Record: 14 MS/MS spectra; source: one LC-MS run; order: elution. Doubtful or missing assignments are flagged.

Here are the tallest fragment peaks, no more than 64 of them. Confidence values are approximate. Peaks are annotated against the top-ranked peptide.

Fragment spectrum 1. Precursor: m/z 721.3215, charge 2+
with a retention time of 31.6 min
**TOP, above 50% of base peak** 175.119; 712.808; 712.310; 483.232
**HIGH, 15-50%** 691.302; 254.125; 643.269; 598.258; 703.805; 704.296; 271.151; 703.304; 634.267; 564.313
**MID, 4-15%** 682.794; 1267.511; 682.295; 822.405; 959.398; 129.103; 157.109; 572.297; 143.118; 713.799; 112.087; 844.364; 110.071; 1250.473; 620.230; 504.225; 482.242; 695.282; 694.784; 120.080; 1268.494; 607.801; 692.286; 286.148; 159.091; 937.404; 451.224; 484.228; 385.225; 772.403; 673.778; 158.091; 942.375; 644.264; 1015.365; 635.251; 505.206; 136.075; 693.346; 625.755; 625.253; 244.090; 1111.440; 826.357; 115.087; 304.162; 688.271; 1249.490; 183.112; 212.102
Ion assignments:
112.09: immonium R-NH3
120.08: immonium F
157.11: y1-H2O
158.09: y1-NH3
175.12: y1
254.13: b2-NH3
271.15: b2
286.15: y2-H2O
304.16: y2
451.22: y3
483.23: b4
564.31: y4
620.23: b5
625.25: b10-H2O++
625.76: b10-NH3++
634.27: b10++
693.35: y5
712.31: prec-H2O++
712.81: prec-NH3++
822.41: y6
942.38: y7-NH3
959.40: y7
1249.49: b10-H2O
1250.47: b10-NH3
1267.51: b10
Assignment: NRPDDEELFER with a sodium ion in place of a proton (+21.982 Da); the site is not settled, 90%

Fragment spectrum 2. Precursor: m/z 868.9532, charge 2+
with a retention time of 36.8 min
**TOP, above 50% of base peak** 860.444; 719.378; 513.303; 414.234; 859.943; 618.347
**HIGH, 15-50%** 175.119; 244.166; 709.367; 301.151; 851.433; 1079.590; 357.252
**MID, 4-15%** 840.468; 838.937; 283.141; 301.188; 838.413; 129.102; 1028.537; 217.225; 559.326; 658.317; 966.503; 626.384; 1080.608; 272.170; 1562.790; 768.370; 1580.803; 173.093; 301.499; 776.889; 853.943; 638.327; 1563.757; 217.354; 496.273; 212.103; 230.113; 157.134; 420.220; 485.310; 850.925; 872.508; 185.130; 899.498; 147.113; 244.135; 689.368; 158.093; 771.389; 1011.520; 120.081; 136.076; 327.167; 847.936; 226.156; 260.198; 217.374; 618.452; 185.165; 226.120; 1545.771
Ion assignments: -
Assignment: no peptide assigned

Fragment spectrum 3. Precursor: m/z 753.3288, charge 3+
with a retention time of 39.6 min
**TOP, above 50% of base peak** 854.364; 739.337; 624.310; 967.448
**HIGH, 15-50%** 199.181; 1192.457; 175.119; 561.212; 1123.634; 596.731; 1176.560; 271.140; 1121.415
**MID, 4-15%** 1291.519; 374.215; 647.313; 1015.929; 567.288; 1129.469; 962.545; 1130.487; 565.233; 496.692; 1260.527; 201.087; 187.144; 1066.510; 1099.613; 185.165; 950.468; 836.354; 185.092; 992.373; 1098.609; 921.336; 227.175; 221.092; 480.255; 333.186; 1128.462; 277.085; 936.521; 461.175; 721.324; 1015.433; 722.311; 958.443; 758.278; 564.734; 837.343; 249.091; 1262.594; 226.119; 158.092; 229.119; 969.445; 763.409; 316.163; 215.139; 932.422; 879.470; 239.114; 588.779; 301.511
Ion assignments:
158.09: y1-NH3
175.12: y1
201.09: int(AE)
229.12: int(ID)
239.11: int(TH)
249.09: a2
277.09: b2
316.16: y3-NH3
333.19: y3
461.18: b7++
480.26: y4
496.69: b8++
561.21: b9++
567.29: y5
596.73: b10++
624.31: y6
721.32: y7-H2O
722.31: y7-NH3
739.34: y7
758.28: b6
836.35: y8-H2O
837.34: y8-NH3
854.36: y8
921.34: b7
967.45: y9
992.37: b8
1066.51: y10
1121.42: b9
1128.46: b10-CH4SO
1129.47: b10-CH4SO isotope
1192.46: b10
1291.52: b11
Assignment: M(ox)ENETHYAEAVIDN(deam)GSFGTR, 99%
Chemical formula: C94H140N26O37S
Calculated monoisotopic mass: 2256.9593 Da
Backbone bonds with an ion: 14 of 19
Residues the ladder does not order: M1-E2, N3-H6, G18-T19

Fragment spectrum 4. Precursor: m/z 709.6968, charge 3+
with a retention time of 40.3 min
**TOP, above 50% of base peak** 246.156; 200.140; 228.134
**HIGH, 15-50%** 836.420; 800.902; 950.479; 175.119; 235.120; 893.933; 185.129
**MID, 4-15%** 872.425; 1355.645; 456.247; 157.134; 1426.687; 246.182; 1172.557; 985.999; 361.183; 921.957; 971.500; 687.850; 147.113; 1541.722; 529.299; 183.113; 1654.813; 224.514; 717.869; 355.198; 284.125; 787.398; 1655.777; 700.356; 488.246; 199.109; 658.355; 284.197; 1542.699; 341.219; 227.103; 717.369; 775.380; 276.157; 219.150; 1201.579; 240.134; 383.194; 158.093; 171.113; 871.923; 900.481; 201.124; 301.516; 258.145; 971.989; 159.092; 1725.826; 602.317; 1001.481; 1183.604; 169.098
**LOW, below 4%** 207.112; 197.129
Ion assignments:
157.13: int(AI-CO)
158.09: y1-NH3
169.10: int(AP)
175.12: y1
183.11: int(VT-H2O)
185.13: int(AI)
199.11: int(PE-CO)
200.14: a2
201.12: int(VT)
227.10: int(PE)
228.13: b2
240.13: int(GVT-H2O)
246.16: y2
258.15: int(GVT)
284.13: int(DAP)
341.22: b3
361.18: y3
383.19: int(PEGV)
456.25: b4
687.85: y13++
800.90: y15++
836.42: y16++
872.43: y8-NH3
893.93: y17++
950.48: y18++
986.00: y19++
1201.58: y11-NH3
1654.81: y16-NH3
Assignment: (cam)-VAIDAPEGVTVETVGRDDAR, 40%

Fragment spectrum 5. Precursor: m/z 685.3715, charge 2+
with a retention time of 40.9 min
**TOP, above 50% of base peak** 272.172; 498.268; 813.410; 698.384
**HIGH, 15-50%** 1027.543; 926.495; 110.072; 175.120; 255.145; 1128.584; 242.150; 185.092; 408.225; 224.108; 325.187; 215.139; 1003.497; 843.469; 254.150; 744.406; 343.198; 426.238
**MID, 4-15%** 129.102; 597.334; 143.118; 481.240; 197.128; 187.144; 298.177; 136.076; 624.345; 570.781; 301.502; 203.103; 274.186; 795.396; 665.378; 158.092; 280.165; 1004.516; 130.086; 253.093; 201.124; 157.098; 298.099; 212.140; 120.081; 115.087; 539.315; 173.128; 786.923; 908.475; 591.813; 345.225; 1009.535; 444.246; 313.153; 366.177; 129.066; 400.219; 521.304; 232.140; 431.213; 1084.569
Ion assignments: -
Assignment: not identified

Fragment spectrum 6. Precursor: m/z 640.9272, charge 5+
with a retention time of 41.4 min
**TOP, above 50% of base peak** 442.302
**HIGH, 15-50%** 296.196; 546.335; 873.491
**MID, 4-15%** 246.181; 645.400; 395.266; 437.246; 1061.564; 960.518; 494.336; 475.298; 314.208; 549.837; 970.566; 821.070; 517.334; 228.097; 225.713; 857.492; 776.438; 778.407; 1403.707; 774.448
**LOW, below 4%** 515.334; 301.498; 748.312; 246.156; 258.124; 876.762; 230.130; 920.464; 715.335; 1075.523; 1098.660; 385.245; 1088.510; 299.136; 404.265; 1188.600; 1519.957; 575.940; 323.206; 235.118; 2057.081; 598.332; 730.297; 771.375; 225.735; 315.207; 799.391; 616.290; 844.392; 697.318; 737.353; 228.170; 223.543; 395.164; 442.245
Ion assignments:
296.20: b3-H2O
314.21: b3
323.21: y6++
385.25: b4
404.27: y3
475.30: y4
546.34: y5
645.40: y6
774.45: y7
876.76: y26+++
1075.52: y10
1188.60: y11
1403.71: y14
Assignment: SIIAWPAPHAQNTEAAHGSALGDEEVAATKR picked at isotope +2, 80% or SIIAWPAPHAQNTEAAHGSALGEDEVAATKR picked at isotope +2, 5%

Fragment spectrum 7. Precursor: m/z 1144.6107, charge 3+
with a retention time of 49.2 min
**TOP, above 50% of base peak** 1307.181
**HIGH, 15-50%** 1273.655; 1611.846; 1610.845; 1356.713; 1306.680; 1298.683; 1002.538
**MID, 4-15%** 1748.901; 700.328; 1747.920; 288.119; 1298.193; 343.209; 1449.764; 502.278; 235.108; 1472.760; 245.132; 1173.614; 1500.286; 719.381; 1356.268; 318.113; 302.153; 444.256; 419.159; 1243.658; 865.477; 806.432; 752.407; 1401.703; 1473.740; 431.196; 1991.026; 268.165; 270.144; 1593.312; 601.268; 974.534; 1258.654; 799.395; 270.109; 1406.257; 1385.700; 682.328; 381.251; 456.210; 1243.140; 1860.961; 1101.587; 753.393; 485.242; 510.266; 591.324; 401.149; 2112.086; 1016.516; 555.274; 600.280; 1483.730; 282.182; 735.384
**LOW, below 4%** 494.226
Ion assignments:
245.13: b2
268.17: int(VPA)
270.11: int(GET-H2O)
288.12: int(GET)
302.15: b3
318.11: int(MGE)
419.16: int(MGET)
431.20: b4
502.28: y4
600.28: y5-NH3
601.27: b6-H2O
700.33: b7-H2O
799.40: b8-H2O
1258.65: y22++
1307.18: y23++
1356.71: y24++
1406.26: y25++
1449.76: y26++
1500.29: y27++
1593.31: y29++
1610.85: y14
1611.85: y14 isotope
Assignment: LMGETSVVPAVN(deam)QIELHPQLQQSGVRDFHAK picked at isotope +2, 35% or LMGETSVVPAVNQIELHPQLQQ(deam)SGVRDFHAK picked at isotope +2, 15% or LMGETSVVPAVNQIELHPQLQ(deam)QSGVRDFHAK picked at isotope +2, 15% or LMGETSVVPAVNQIELHPQ(deam)LQQSGVRDFHAK picked at isotope +2, 15%

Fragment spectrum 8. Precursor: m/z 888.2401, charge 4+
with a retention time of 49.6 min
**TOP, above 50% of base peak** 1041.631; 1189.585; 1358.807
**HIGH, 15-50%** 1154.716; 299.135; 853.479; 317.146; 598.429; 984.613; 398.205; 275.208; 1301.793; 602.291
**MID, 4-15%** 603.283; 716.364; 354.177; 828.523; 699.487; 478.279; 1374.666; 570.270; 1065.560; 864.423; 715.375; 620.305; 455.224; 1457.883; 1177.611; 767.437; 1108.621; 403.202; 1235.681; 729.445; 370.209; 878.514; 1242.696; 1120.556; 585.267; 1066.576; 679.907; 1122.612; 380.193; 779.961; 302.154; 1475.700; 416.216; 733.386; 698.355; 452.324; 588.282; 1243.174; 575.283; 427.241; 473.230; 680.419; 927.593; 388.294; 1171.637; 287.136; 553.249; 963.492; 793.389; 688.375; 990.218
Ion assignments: -
Assignment: no reliable match

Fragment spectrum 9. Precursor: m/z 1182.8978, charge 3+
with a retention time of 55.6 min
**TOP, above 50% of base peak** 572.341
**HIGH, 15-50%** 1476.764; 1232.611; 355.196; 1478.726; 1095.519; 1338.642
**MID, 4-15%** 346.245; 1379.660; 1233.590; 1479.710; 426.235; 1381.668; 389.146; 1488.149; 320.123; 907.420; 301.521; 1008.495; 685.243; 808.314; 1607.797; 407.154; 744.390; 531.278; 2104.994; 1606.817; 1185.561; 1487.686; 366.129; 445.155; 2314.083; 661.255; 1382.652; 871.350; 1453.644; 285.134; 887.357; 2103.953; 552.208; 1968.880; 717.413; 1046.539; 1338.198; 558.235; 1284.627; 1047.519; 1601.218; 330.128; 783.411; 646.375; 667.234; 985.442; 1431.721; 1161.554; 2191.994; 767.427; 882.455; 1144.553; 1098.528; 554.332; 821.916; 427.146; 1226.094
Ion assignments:
285.13: int(FH)
320.12: b3
346.25: y3
355.20: int(PEK)
366.13: int(SYD)
389.15: b4-H2O
407.15: b4
426.24: int(PEKA)
552.21: b5-H2O
554.33: y5-H2O
572.34: y5
667.23: b6-H2O
685.24: b6
744.39: y7
871.35: b8
1008.50: y9
1095.52: y10
1226.09: b22++
1232.61: y11
1338.64: b12
1379.66: y12
1381.67: y25++
1453.64: b13
1478.73: y13
1479.71: y27-H2O++
1487.69: b27++
1968.88: b18
2314.08: b21
Assignment: DGFSYDVSPEKIDLADTDVVFHSTYGDPEKAK picked at isotope +1, 99%
Chemical formula: C158H233N37O56
Calculated monoisotopic mass: 3544.6522 Da
Backbone bonds with an ion: 16 of 31
Residues the ladder does not order: D1-F3, Y5-D6, P9-I12, L14-D18, T24-Y25, G26-D27, P28-E29, K30-K32

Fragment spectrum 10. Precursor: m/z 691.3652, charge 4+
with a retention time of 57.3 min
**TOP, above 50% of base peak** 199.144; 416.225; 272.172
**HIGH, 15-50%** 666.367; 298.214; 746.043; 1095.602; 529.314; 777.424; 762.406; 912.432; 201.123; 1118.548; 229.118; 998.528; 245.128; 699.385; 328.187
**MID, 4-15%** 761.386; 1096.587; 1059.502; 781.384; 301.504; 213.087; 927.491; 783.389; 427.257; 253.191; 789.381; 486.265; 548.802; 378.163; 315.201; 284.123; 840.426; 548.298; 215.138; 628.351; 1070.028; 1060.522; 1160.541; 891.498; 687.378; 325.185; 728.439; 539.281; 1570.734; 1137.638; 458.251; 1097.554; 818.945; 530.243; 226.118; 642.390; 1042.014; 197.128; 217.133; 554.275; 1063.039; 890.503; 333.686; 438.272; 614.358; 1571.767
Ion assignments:
197.13: int(PV)
199.14: b2
201.12: int(VE-CO)
229.12: int(VE)
284.12: int(EPG)
298.21: b3
328.19: int(VVE)
333.69: y6++
416.23: y4
427.26: int(VVVE)
529.31: y5
666.37: y6
746.04: y20+++
781.38: y7
912.43: y8
1059.50: y9
1070.03: y19++
1118.55: y20++
1160.54: y10
Assignment: VVVVEPGPVRTPWGQTFMDHLPSGR picked at isotope +1, 90%
Chemical formula: C125H193N35O34S
Calculated monoisotopic mass: 2760.4170 Da
Backbone bonds with an ion: 11 of 24
Residues the ladder does not order: V4-E5, G7-Q15, P22-R25

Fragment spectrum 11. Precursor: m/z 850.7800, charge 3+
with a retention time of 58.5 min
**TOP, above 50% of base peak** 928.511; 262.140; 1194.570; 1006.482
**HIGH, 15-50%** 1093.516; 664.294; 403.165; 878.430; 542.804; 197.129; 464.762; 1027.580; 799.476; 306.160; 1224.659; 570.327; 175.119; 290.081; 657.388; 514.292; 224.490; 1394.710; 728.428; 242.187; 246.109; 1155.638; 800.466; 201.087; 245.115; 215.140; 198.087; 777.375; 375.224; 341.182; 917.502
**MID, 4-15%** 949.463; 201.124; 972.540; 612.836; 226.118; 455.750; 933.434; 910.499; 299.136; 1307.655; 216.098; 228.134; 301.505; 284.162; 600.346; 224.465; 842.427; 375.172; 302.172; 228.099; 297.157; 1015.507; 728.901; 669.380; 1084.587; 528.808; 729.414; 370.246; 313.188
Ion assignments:
197.13: int(TI-H2O)
198.09: int(GAS-H2O)
201.09: int(AE)
201.12: int(SL)
215.14: int(TI)
216.10: int(GAS)
228.10: b3-H2O
228.13: int(VGA)
242.19: int(IK)
245.12: y2-NH3
246.11: b3
262.14: y2
284.16: int(SLT-H2O)
290.08: int(C(cam)E)
302.17: int(SLT)
313.19: int(GLAA)
341.18: b4-H2O
370.25: int(KGLA)
375.17: int(TIC(cam))
375.22: y3
403.17: int(IC(cam)E)
455.75: b10-H2O++
464.76: b10++
514.29: b11++
542.80: b12++
612.84: b14-H2O++
657.39: b7
664.29: y5
669.38: b15-H2O++
728.43: b8
728.90: b16++
777.38: y6
799.48: b9
878.43: y7
910.50: b10-H2O
928.51: b10
949.46: y8
1006.48: y9
1027.58: b11
1084.59: b12
1093.52: y10
1155.64: b13
1194.57: y11
1224.66: b14-H2O
1307.66: y12
1394.71: y13
Assignment: SGTIKGLAAEVGASLTSGATIC(cam)EIKD picked at isotope +1, 99%
Chemical formula: C107H185N29O40S
Calculated monoisotopic mass: 2548.3054 Da
Backbone bonds with an ion: 18 of 25
Protein: biotin carboxylase (OGH68_23045, A0ABY6IAS3)
Residues the ladder does not order: S1-T3, I4-L7, C22-E23, K25-D26

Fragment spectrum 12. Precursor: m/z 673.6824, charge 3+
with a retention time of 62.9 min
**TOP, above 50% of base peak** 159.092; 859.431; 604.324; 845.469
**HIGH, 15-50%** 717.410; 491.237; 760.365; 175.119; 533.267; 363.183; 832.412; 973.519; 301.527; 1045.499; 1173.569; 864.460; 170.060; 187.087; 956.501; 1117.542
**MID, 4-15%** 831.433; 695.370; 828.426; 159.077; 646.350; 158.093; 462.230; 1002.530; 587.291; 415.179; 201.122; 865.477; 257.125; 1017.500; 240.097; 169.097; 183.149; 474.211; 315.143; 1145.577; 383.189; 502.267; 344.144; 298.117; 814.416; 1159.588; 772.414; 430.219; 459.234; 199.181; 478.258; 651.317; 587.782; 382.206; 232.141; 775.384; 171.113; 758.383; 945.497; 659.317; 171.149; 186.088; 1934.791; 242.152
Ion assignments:
158.09: y1-NH3
159.09: immonium W
171.11: a2
175.12: y1
186.09: int(QG)
242.15: int(QL)
257.13: int(QQ)
315.14: int(WQ)
363.18: y3
430.22: b7++
474.21: y4-NH3
491.24: y4
502.27: b4
587.29: b9++
604.32: y5
651.32: b10++
659.32: int(PFREE)
717.41: y6
758.38: int(PFREEV)
760.37: b6
828.43: b13++
831.43: a7
845.47: y7
859.43: b7
956.50: y8-NH3
973.52: y8
1045.50: b8
1145.58: a9
1159.59: y9
1173.57: b9
Assignment: TPFREEVWQQLIQGMR picked at isotope +1, 99%
Chemical formula: C90H140N26O25S
Calculated monoisotopic mass: 2017.0204 Da
Backbone bonds with an ion: 10 of 15
Protein: Glucose-6-phosphate 1-dehydrogenase (zwf, A0ABY6I3T7)
Residues the ladder does not order: T1-R4, G14-M15

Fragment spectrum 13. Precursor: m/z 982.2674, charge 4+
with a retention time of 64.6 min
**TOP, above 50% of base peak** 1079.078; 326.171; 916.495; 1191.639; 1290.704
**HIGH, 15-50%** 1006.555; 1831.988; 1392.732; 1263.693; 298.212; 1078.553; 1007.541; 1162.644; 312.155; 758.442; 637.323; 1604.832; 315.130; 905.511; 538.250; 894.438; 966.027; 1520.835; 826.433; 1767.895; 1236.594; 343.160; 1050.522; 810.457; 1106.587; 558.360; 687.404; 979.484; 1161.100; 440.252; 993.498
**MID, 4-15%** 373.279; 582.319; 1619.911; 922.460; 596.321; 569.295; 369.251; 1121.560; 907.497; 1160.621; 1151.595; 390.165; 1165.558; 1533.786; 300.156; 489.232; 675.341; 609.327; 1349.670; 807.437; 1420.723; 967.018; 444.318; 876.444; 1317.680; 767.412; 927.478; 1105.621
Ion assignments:
298.21: b3
300.16: int(LAD)
312.16: int(VPD)
315.13: int(AEN)
326.17: int(PEV)
343.16: int(VGAD)
369.25: b4
373.28: y3
390.17: int(YPE)
440.25: int(PDVK)
444.32: y4
489.23: int(YPEV)
538.25: int(PEVPD)
558.36: y5
569.30: int(PDVKE)
596.32: b12++
637.32: int(PEVPDV)
687.40: y6
758.44: y7
767.41: b16++
810.46: y15++
905.51: y8
907.50: y17-H2O++
916.50: y17++
966.03: y18++
1006.56: y9
1078.55: b11
1079.08: y20++
1105.62: y10
1151.60: y21-H2O++
1160.62: y21++
1162.64: y11
1191.64: b12
1263.69: y12
1290.70: b13
1317.68: y25++
1392.73: y13
1520.84: y14
1533.79: b16
1604.83: b17
1619.91: y15
1767.90: b18
1831.99: y17
Assignment: AILADAGLTHDLVGADAYPEVPDVKETGVTFAENALLK picked at isotope +2, 99%
Chemical formula: C176H279N43O58
Calculated monoisotopic mass: 3923.0204 Da
Backbone bonds with an ion: 23 of 37
Protein: dITP/XTP pyrophosphatase (rdgB, A0ABY6I5Z1)
Residues the ladder does not order: A1-L3, D5-D11, G14-D16, P19-E20, P22-D23, L36-K38

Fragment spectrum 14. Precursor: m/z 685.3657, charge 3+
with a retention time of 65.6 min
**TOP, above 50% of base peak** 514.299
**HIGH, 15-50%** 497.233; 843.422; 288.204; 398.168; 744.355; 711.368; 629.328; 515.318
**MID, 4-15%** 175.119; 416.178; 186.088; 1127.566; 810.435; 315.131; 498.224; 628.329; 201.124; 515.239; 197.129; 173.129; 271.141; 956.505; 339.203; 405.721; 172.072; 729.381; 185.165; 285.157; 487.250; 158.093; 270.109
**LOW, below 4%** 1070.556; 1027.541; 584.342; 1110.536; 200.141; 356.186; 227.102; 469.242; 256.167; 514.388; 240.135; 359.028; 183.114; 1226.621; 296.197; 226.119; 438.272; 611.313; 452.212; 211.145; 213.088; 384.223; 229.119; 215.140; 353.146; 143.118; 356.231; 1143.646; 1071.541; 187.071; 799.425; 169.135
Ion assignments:
158.09: a2
172.07: int(GN)
173.13: int(TV-CO)
175.12: y1
183.11: int(TV-H2O)
186.09: b2
187.07: int(GE)
197.13: int(IT-H2O)
201.12: int(TV)
213.09: int(DP)
215.14: int(IT)
227.10: int(PE)
256.17: int(VVG)
271.14: int(VGN)
285.16: int(GNL)
288.20: y2
315.13: b3
384.22: int(VGNL)
398.17: b4-H2O
416.18: b4
497.23: b5-H2O
514.30: y4
611.31: y5-H2O
628.33: b6
629.33: y5
711.37: b7-H2O
729.38: b7
744.36: y6
810.44: b8-H2O
843.42: y7
956.51: y8
1027.54: prec++
1070.56: y9
1110.54: y10-NH3
1127.57: y10
Assignment: (cam)-AGETVITVVGNLVDDPELR, 70%

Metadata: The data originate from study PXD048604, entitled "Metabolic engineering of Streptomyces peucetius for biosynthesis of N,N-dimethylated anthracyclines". The specimen is from Streptomyces peucetius subsp. caesius. The protease used was trypsin. Tandem mass spectra were obtained on Q Exactive HF by means of HCD fragmentation.